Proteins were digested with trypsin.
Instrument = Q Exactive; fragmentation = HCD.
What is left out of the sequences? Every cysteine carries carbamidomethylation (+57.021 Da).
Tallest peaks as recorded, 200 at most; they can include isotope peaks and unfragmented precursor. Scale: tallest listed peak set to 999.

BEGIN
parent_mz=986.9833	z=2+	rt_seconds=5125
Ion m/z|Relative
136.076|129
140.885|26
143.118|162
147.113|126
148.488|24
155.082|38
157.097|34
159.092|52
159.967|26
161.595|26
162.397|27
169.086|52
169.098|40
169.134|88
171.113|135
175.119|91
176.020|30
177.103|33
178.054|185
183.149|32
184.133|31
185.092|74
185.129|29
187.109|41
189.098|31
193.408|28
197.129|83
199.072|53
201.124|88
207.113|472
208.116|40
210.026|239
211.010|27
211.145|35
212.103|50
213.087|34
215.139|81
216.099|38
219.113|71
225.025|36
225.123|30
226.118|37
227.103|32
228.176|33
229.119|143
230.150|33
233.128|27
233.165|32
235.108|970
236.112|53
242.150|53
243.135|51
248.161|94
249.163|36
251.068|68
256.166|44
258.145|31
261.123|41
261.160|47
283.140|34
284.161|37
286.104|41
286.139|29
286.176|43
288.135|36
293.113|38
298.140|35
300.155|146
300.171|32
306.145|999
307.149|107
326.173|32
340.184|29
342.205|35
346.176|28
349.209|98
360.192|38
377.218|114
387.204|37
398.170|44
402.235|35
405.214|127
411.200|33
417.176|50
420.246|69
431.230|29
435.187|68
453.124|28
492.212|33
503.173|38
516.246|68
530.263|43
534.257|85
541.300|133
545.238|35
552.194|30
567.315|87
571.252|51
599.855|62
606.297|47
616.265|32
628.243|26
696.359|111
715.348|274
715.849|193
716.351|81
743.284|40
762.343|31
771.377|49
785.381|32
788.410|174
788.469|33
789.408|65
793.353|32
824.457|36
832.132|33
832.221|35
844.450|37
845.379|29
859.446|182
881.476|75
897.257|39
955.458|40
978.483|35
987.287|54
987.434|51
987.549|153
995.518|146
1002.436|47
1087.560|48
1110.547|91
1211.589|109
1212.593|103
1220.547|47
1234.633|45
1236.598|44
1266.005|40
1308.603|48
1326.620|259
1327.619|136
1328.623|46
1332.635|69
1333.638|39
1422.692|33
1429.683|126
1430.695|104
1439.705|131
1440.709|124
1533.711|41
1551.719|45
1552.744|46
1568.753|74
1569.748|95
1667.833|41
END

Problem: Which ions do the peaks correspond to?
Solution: 147.11 (y1); 248.16 (y2); 349.21 (y3); 420.25 (y4); 567.32 (y5); 696.36 (y6); 824.46 (y7); 881.48 (y8); 995.52 (y9); 1110.55 (y10); 1211.59 (y11); 606.30 (y11++); 1326.62 (y12); 1439.71 (y13); 1568.75 (y14); 235.11 (b2); 306.15 (b3); 405.21 (b4); 534.26 (b5); 230.15 (y2-H2O); 402.24 (y4-H2O); 1308.60 (y12-H2O); 1551.72 (y14-NH3); 288.14 (b3-H2O); 387.20 (b4-H2O); 516.25 (b5-H2O); 207.11 (a2); 377.22 (a4); 143.12 (int AV-CO); 171.11 (int AV); 201.12 (int VE-CO); 215.14 (int EI-CO); 219.11 (int FA); 225.12 (int EI-H2O); 229.12 (int VE); 243.14 (int EI); 258.15 (int KE); 300.16 (int AVE); 342.21 (int VEI); 208.12 (a2 isotope); 236.11 (b2 isotope); 249.16 (y2 isotope); 307.15 (b3 isotope); 1212.59 (y11 isotope); 1327.62 (y12 isotope); 1328.62 (y12 2nd isotope); 1440.71 (y13 isotope); 1569.75 (y14 isotope)

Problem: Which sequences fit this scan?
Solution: SFAVEIDTDNGKEFATTK (near certain, 99%)

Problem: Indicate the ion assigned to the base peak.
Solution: mz=306.145; ion=b3; description=the first 3 residues (SFA), charge 1+

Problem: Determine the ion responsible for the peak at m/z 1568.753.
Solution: The peak at m/z 1568.753 belongs to y14, i.e. the last 14 residues (EIDTDNGKEFATTK), charge 1+.